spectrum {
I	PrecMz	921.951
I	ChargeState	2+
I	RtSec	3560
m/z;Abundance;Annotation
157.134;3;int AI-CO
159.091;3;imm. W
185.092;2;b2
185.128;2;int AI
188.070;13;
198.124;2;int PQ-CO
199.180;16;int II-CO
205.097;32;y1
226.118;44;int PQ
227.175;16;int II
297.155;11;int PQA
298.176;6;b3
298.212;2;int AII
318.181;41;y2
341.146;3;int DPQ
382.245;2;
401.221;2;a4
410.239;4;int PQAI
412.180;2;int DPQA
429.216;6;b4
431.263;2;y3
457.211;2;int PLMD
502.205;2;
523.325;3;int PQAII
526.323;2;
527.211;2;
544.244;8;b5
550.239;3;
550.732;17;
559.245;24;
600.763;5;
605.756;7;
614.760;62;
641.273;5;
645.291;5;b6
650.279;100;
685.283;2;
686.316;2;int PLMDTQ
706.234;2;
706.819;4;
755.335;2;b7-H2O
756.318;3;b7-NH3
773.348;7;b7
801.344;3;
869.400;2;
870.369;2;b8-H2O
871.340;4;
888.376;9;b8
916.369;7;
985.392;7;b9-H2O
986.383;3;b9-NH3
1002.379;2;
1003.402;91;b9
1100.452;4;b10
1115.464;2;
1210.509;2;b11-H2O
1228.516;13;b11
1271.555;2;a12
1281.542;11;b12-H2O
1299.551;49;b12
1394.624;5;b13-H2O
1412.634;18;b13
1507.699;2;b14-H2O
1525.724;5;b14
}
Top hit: SPLMDTQDDPQAIIIW
Posterior probability: 0.98
Other candidates: none
PTMs: none
Bonds covered: 14 of 15
Source protein: Eukaryotic translation initiation factor 3 subunit B (EIF3B, P55884)
Protein's organism: Homo sapiens

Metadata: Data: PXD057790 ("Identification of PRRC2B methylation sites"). Sample species: Homo sapiens. Sample conditions: strain: HEK 293T; extract: chymotrypsin digest. Protease used: chymotrypsin. The mass spectrometer used was Q Exactive, with HCD as the fragmentation method.